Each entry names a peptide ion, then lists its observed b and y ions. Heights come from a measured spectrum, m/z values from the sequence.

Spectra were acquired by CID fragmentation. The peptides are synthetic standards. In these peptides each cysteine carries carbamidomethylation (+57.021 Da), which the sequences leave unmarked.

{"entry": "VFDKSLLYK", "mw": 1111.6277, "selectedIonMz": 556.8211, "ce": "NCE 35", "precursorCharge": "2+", "Mz": [247.144, 310.176, 362.171, 376.239, 423.260, 433.753, 490.266, 507.287, 536.344, 577.298, 623.376, 690.382, 751.471, 803.466, 866.498, 966.529, 1013.567], "h": [14.0, 18.0, 9.0, 5.0, 8.0, 29.0, 3.0, 100.0, 7.0, 2.0, 31.0, 5.0, 25.0, 22.0, 93.0, 19.0, 9.0], "annotation": ["b2", "y2", "b3", "y6++", "y3", "y7++", "b4", "y8++", "y4", "b5", "y5", "b6", "y6", "b7", "y7", "b8", "y8"]}

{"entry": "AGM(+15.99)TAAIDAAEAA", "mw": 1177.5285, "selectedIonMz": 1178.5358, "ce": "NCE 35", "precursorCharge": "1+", "Mz": [519.223, 632.307, 660.320, 731.357, 747.334, 818.371, 889.408, 903.442, 1018.451, 1089.488], "h": [2.0, 9.0, 2.0, 2.0, 9.0, 15.0, 28.0, 3.0, 61.0, 100.0], "annotation": ["b6", "b7", "y7", "y8", "b8", "b9", "b10", "y10", "b11", "b12"]}

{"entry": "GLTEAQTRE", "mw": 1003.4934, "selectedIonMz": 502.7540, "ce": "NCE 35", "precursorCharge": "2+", "Mz": [148.060, 171.113, 272.160, 302.656, 304.162, 367.177, 401.203, 405.209, 417.701, 429.227, 472.240, 474.243, 533.268, 600.299, 604.305, 701.346, 733.348, 834.395, 857.448], "h": [10.0, 4.0, 12.0, 2.0, 19.0, 1.0, 13.0, 30.0, 88.0, 100.0, 25.0, 2.0, 34.0, 17.0, 34.0, 12.0, 23.0, 21.0, 68.0], "annotation": ["y1", "b2", "b3", "y5++", "y2", "y6++", "b4", "y3", "y7++", "b8++", "b5", "y8++", "y4", "b6", "y5", "b7", "y6", "y7", "b8"]}

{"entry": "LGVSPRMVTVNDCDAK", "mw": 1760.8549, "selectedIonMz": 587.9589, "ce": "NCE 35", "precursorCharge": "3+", "Mz": [171.113, 218.150, 270.181, 357.213, 361.642, 411.177, 420.742, 461.700, 471.265, 493.208, 520.800, 576.755, 577.821, 608.234, 635.335, 654.805, 703.332, 722.277, 741.408, 746.848, 772.863, 796.382, 808.382, 821.346, 824.893, 840.476, 922.393, 941.524, 1040.592], "h": [1.0, 4.0, 4.0, 4.0, 3.0, 4.0, 3.0, 9.0, 5.0, 4.0, 5.0, 3.0, 6.0, 6.0, 5.0, 1.0, 43.0, 30.0, 4.0, 100.0, 13.0, 56.0, 2.0, 7.0, 59.0, 5.0, 8.0, 7.0, 3.0], "annotation": ["b2", "y2", "b3", "b4", "y6++", "y7++", "b8++", "y8++", "b9++", "y4", "b10++", "y10++", "b11++", "y5", "b12++", "y11++", "y12++", "y6", "b7", "y13++", "b14++", "y14++", "b15++", "y7", "y15++", "b8", "y8", "b9", "b10"]}

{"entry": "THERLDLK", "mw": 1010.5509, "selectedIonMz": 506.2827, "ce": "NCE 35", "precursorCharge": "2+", "Mz": [147.113, 239.114, 260.197, 368.156, 375.224, 376.688, 433.230, 455.759, 488.308, 524.258, 637.342, 644.409, 752.369, 773.452, 865.453], "h": [2.0, 5.0, 46.0, 4.0, 2.0, 6.0, 10.0, 8.0, 20.0, 3.0, 3.0, 5.0, 100.0, 7.0, 13.0], "annotation": ["y1", "b2", "y2", "b3", "y3", "b6++", "b7++", "y7++", "y4", "b4", "b5", "y5", "b6", "y6", "b7"]}

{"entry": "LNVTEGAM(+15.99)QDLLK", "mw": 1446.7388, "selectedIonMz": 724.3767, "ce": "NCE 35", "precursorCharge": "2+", "Mz": [228.134, 260.197, 327.203, 373.281, 428.250, 488.308, 510.755, 557.293, 561.279, 610.813, 614.314, 616.366, 667.835, 685.352, 763.402, 832.387, 834.439, 891.460, 960.445, 1020.503, 1075.472, 1121.551, 1188.557, 1220.619, 1301.641], "h": [11.0, 4.0, 13.0, 5.0, 10.0, 11.0, 4.0, 15.0, 6.0, 23.0, 5.0, 15.0, 18.0, 7.0, 24.0, 5.0, 16.0, 100.0, 8.0, 48.0, 8.0, 77.0, 18.0, 18.0, 21.0], "annotation": ["b2", "y2", "b3", "y3", "b4", "y4", "y9++", "b5", "y10++", "y11++", "b6", "y5", "y12++", "b7", "y6", "b8", "y7", "y8", "b9", "y9", "b10", "y10", "b11", "y11", "b12"]}

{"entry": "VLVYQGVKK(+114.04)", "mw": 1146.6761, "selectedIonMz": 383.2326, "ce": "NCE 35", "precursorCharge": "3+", "Mz": [213.160, 261.156, 312.228, 337.203, 389.251, 418.735, 468.269, 488.319, 524.811, 545.341, 673.399], "h": [27.0, 2.0, 4.0, 1.0, 1.0, 15.0, 100.0, 1.0, 12.0, 9.0, 5.0], "annotation": ["b2", "y1", "b3", "y5++", "y2", "y6++", "y7++", "y3", "y8++", "y4", "y5"]}

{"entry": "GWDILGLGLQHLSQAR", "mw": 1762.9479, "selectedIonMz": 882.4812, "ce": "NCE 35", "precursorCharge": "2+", "Mz": [359.135, 374.215, 461.247, 472.219, 505.281, 561.823, 574.331, 585.303, 590.333, 595.819, 642.325, 646.875, 695.878, 703.417, 711.390, 755.409, 759.907, 760.931, 795.425, 812.430, 839.448, 853.970, 925.514, 952.532, 1009.554, 1053.573, 1122.638, 1179.659, 1190.632, 1292.743, 1303.716, 1390.748, 1405.827, 1518.806, 1589.844], "h": [22.7, 9.1, 30.7, 19.3, 6.8, 5.7, 34.1, 8.0, 27.3, 4.5, 17.0, 23.9, 6.8, 50.0, 80.7, 22.7, 5.7, 10.2, 2.3, 18.2, 58.0, 9.1, 14.8, 18.2, 100.0, 11.4, 26.1, 98.9, 33.0, 35.2, 46.6, 9.1, 4.5, 5.7, 10.2], "annotation": ["b3", "y3", "y4", "b4", "y9++", "y10++", "y5", "b5", "y11++", "b11++", "b6", "y12++", "b13++", "y13++", "y6", "b7", "b14++", "y14++", "b15++", "b8", "y7", "y15++", "b9", "y8", "y9", "b10", "y10", "y11", "b11", "y12", "b12", "b13", "y13", "b14", "b15"]}

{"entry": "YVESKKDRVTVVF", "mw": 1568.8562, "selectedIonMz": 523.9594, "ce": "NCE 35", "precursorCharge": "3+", "Mz": [166.086, 263.139, 265.155, 589.848, 653.362, 654.370, 702.896, 703.904], "h": [8.0, 3.0, 2.0, 2.0, 24.0, 20.0, 82.0, 100.0], "annotation": ["y1", "b2", "y2", "y10++", "b11++", "y11++", "b12++", "y12++"]}

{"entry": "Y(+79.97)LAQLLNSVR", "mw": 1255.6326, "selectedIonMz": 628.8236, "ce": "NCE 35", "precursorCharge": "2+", "Mz": [274.187, 351.219, 357.121, 361.219, 415.248, 428.158, 450.767, 475.262, 507.309, 556.217, 588.346, 669.301, 701.430, 782.385, 829.489, 896.428, 900.526, 983.460, 1082.528], "h": [8.0, 1.0, 46.0, 32.0, 1.0, 33.0, 5.0, 87.0, 2.0, 31.0, 100.0, 63.0, 85.0, 58.0, 57.0, 19.0, 73.0, 8.0, 14.0], "annotation": ["y2", "y6++", "b2", "y3", "y7++", "b3", "y8++", "y4", "y9++", "b4", "y5", "b5", "y6", "b6", "y7", "b7", "y8", "b8", "b9"]}